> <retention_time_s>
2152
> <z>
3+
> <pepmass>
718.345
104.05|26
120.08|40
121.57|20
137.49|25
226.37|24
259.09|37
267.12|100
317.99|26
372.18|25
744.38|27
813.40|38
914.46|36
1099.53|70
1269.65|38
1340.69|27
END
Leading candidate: MYEEIFAGIGQTAEEHLSK, probability 90%
PTMs: none | Intensity explained: 83% | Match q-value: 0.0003 | Source protein: GTP cyclohydrolase 1 (folE, A0A4P9C6U5)
Matched peaks:
267.12 → a2+
1099.53 → y10+
120.08 → Imm-F
1269.65 → y12+
813.40 → y7+
259.09 → internal EE
914.46 → y8+
1340.69 → y13+
744.38 → y14++
104.05 → Imm-M
372.18 → internal EEI

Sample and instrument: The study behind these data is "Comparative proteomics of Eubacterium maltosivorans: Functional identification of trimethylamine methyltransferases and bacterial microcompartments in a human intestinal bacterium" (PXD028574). Sample: Eubacterium maltosivorans. Conditions of this sample: material: cells; medium: basal medium with 2.5 g/L peptone and 2.5 g/L yeast extract; treatment: carnitine; dose: 20 mM; time: late exponential phase. The proteins had been digested by trypsin. Instrument used: Orbitrap Exploris 480. Fragmentation used: HCD.